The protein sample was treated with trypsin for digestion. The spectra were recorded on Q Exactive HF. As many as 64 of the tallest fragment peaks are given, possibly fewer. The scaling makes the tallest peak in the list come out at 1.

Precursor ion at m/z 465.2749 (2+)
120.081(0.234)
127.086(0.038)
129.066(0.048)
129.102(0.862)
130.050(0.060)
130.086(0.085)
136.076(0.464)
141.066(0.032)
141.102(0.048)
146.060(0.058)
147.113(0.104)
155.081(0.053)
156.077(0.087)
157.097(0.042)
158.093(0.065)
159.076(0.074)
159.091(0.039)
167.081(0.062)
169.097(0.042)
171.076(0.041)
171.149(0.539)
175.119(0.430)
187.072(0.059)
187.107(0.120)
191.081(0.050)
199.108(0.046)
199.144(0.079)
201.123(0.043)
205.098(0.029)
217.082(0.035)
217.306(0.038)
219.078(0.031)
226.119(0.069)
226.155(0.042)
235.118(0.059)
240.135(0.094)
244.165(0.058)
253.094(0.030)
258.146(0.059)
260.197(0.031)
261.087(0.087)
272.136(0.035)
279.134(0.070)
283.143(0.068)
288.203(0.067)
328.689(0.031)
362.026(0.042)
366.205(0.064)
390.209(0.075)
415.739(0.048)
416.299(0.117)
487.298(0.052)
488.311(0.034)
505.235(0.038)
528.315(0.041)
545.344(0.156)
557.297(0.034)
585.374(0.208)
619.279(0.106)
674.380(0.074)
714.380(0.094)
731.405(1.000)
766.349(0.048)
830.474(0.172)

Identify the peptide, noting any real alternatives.
VVGEEKLR
Match confidence: secure, 99%

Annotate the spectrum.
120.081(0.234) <none>
127.086(0.038) <none>
129.066(0.048) <none>
129.102(0.862) <int(VG-CO)>
130.050(0.060) <none>
130.086(0.085) <none>
136.076(0.464) <none>
141.066(0.032) <none>
141.102(0.048) <none>
146.060(0.058) <none>
147.113(0.104) <none>
155.081(0.053) <none>
156.077(0.087) <none>
157.097(0.042) <int(VG)>
158.093(0.065) <y1-NH3>
159.076(0.074) <int(GE-CO)>
159.091(0.039) <none>
167.081(0.062) <none>
169.097(0.042) <none>
171.076(0.041) <none>
171.149(0.539) <a2>
175.119(0.430) <y1>
187.072(0.059) <int(GE)>
187.107(0.120) <none>
191.081(0.050) <none>
199.108(0.046) <none>
199.144(0.079) <b2>
201.123(0.043) <none>
205.098(0.029) <none>
217.082(0.035) <none>
217.306(0.038) <none>
219.078(0.031) <none>
226.119(0.069) <none>
226.155(0.042) <none>
235.118(0.059) <none>
240.135(0.094) <int(EK-H2O)>
244.165(0.058) <none>
253.094(0.030) <none>
258.146(0.059) <int(EK)>
260.197(0.031) <none>
261.087(0.087) <none>
272.136(0.035) <none>
279.134(0.070) <none>
283.143(0.068) <none>
288.203(0.067) <y2>
328.689(0.031) <y5-H2O^2>
362.026(0.042) <none>
366.205(0.064) <y6^2>
390.209(0.075) <none>
415.739(0.048) <y7^2>
416.299(0.117) <y3>
487.298(0.052) <none>
488.311(0.034) <none>
505.235(0.038) <none>
528.315(0.041) <y4-NH3>
545.344(0.156) <y4>
557.297(0.034) <none>
585.374(0.208) <none>
619.279(0.106) <none>
674.380(0.074) <y5>
714.380(0.094) <y6-NH3>
731.405(1.000) <y6>
766.349(0.048) <none>
830.474(0.172) <y7>

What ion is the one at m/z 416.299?
The peak at m/z 416.299 comes from y3, that is, the last 3 residues (KLR), charge 1+.

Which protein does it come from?
Ribosome biogenesis protein RLP24 (IFM60648_01245, A0ABQ0ZTV9, Aspergillus lentulus), residues 161 to 168; the same sequence is also encoded elsewhere (other genes: 3).